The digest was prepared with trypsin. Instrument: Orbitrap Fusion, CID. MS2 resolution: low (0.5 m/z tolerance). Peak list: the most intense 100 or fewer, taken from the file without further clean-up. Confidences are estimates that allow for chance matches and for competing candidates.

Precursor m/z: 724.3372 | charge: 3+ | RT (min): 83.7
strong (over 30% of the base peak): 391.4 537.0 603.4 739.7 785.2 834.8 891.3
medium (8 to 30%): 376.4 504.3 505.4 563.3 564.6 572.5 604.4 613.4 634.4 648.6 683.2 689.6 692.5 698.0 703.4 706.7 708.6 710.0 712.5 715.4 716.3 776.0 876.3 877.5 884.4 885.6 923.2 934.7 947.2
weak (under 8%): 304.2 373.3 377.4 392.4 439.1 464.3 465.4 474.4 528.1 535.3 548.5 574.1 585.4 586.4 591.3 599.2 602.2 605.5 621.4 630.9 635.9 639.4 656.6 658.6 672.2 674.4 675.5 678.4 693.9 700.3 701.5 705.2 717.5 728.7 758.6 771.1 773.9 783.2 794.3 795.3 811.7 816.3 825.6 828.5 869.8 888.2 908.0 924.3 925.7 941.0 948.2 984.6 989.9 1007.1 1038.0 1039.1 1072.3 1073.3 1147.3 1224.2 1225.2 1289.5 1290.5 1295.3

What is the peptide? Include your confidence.
[+229.1629]-EFQC[+57.0215]EDGEAC[+57.0215]IVLSER (secure)

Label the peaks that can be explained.
304.2 -> y2, 391.4 -> y3, 392.4 -> y3 13C, 474.4 -> y8^2+, 504.3 -> y4, 505.4 -> y4 13C, 585.4 -> y5-H2O, 603.4 -> y5, 604.4 -> y5 13C, 634.4 -> b3, 648.6 -> b9^2+, 689.6 -> y12^2+, 716.3 -> y6, 717.5 -> y6 13C, 776.0 -> b11-H2O^2+, 785.2 -> b11^2+, 794.3 -> b4, 795.3 -> b4 13C, 834.8 -> b12^2+, 876.3 -> y7, 891.3 -> b13^2+, 934.7 -> b14^2+